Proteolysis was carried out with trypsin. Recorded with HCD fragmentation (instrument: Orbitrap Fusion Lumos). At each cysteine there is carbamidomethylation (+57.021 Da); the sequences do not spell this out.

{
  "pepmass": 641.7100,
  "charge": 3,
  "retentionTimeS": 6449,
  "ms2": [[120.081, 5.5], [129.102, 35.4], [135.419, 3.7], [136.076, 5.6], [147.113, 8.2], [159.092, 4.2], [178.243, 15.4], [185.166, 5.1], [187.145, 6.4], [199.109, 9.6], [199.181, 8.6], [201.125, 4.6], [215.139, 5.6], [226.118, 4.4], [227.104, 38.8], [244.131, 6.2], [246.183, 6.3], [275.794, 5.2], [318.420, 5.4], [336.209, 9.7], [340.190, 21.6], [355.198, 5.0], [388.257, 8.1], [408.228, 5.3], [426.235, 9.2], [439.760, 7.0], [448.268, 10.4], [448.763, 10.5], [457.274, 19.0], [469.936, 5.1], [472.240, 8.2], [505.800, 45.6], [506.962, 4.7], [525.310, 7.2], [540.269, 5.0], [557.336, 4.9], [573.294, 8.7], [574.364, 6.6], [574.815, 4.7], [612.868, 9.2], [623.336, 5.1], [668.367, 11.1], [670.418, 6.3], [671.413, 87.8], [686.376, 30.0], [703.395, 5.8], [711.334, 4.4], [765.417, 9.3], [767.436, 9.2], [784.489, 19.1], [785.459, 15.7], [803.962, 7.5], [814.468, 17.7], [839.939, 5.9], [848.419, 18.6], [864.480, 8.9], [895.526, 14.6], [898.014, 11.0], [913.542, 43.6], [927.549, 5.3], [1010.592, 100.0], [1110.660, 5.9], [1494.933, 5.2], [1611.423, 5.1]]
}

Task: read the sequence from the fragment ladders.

The precursor has m/z 641.7100 and charge 3+, which gives a neutral mass of 1922.108 Da.

y series | from C-terminus | start H2O + H+ (19.018):
y1 147.113: +128.095 = K
y2 246.183: +99.070 = V
y4 388.257: +142.074 = tentatively A + A
y6 574.364: +186.107 = a gap that could be S + V
y7 671.413: +97.049 = P
y8 784.489: +113.076 = L/I
Mass difference, last y ion to MH+: 1138.63 = a gap of unknown composition

In the b series, reading runs from the N-terminus and begins at a proton (1.007):
b2 244.131: +243.124 = a gap that could be D + K, or R + S
b4 472.240: +228.109 = a gap that could be D + L/I, or E + V, or M + P
b5 573.294: +101.054 = T
b6 686.376: +113.082 = L/I
b7 814.468: +128.092 = K
b8 913.542: +99.074 = V
b9 1010.592: +97.050 = P

Between the cleavages of b 1010.592 and y 784.489, by the precursor mass: 129.04 = E

Sequence with mass gaps: (243.124 Da)(228.109 Da)TLKVPELP(186.107 Da)(142.074 Da)VK. L is written for L/I.

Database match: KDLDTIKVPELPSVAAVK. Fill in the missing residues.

243.124 Da is KD, whose residues add up to 243.122.
228.109 Da is LD, whose residues add up to 228.111.
186.107 Da is SV, whose residues add up to 186.100.
142.074 Da is AA, whose residues add up to 142.074.
Total: 1922.109 Da calculated, 1922.108 Da from the precursor.

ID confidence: 0.99
Fragment annotation:
147.113 → y1
246.183 → y2
388.257 → y4
574.364 → y6
671.413 → y7
336.209 → y7^2+
784.489 → y8
898.014 → y17^2+
244.131 → b2
472.240 → b4
573.294 → b5
686.376 → b6
814.468 → b7
913.542 → b8
457.274 → b8^2+
1010.592 → b9
505.800 → b9^2+
803.962 → b15^2+
129.102 → y1-H2O
557.336 → y6-NH3
226.118 → b2-H2O
227.104 → b2-NH3
340.190 → b3-NH3
668.367 → b6-H2O
895.526 → b8-H2O
448.268 → b8-H2O^2+
448.763 → b8-NH3^2+
187.145 → TI-CO internal
215.139 → TI internal
355.198 → PSVA internal
426.235 → PSVAA internal